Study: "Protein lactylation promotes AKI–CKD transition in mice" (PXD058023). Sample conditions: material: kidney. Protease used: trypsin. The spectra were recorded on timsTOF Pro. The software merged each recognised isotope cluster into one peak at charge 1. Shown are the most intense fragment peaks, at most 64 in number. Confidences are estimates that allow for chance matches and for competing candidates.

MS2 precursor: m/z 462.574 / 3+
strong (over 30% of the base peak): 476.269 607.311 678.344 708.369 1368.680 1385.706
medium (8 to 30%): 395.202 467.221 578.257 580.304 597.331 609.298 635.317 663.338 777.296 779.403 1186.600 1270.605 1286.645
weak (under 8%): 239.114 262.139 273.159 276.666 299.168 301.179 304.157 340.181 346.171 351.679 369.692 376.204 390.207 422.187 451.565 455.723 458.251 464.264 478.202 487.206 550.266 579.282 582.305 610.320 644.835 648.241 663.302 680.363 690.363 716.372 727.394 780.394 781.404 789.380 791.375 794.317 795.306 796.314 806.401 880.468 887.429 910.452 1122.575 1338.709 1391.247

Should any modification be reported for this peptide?
Yes - hydroxyisobutyrylation on K9.

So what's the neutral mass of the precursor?
A neutral mass of 1384.700 Da follows from (m/z − 1.00728) × 3.

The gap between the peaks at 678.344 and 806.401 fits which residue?
The gap comes to 128.057. The residue that fits is glutamine (Q), residue mass 128.059.

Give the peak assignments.
262.139 (y2), 476.269 (y3), 607.311 (y4), 304.157 (y4++), 678.344 (y5), 806.401 (y6), 1286.645 (y10), 467.221 (b4), 580.304 (b5), 708.369 (b6), 779.403 (b7), 390.207 (b7++), 910.452 (b8), 455.723 (b8++), 789.380 (y6-NH3), 395.202 (y6-NH3++), 635.317 (y10-NH3++), 690.363 (b6-H2O), 346.171 (b6-NH3++), 1385.706 (precursor), 239.114 (int. TH)

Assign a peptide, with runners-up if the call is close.
VTHELQAMK[hydroxyisobutyryl]DK - fairly confident